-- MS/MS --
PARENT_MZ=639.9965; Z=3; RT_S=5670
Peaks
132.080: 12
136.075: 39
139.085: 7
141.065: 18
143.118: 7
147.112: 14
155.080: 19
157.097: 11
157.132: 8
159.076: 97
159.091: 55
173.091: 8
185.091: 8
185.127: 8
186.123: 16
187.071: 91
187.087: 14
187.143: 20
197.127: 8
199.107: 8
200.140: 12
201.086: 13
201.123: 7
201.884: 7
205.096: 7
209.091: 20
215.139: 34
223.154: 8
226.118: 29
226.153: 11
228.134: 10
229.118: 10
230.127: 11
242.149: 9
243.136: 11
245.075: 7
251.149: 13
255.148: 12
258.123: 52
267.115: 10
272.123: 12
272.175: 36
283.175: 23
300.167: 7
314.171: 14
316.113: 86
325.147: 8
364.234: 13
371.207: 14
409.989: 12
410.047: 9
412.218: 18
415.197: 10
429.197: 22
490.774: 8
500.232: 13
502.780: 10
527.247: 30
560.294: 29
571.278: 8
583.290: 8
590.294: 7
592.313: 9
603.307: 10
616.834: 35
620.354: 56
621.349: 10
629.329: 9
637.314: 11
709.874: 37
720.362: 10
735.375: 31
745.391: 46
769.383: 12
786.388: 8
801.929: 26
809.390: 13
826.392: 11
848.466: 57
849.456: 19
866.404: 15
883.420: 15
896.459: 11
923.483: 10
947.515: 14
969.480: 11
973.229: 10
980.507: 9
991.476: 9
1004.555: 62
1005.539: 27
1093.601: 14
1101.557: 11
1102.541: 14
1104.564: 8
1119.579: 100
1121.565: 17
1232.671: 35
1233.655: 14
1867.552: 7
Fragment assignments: 147.112 y1, 620.354 y5, 735.375 y6, 848.466 y7, 1004.555 y9, 502.780 y9++, 1119.579 y10, 560.294 y10++, 1232.671 y11, 616.834 y11++, 709.874 y12++, 745.391 y13++, 801.929 y14++, 187.071 b2, 316.113 b3, 429.197 b4, 500.232 b5, 1101.557 y10-H2O, 1102.541 y10-NH3, 159.076 a2, 157.097 internal GV, 157.132 internal LA-CO, 173.091 internal AE-CO, 185.127 internal LA, 201.086 internal AE, 201.123 internal ID-CO, 229.118 internal ID, 230.127 internal AW-CO, 258.123 internal AW, 272.123 internal DGV, 314.171 internal AEL, 371.207 internal LAW, 415.197 internal WID, 159.091 imm. W
Candidate: DAELAWIDGVLDMRVSK [99%]
Chemical formula: C84H136N22O27S
Monoisotopic mass: 1916.9666 Da
Error: +0.6 ppm
Bonds covered: 11 of 16
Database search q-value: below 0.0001
Protein: Cleavage and polyadenylation specificity factor subunit 2 (Cpsf2, O35218)
Location: 625-641
Species: Mus musculus
Residues whose order the peaks leave open: D1-A2, G9-V10, M13-S16

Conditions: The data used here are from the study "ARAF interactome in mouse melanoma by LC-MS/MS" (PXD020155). Derived from Mus musculus. For digestion, trypsin was used. The instrument was Q Exactive HF-X, and the fragmentation method was HCD.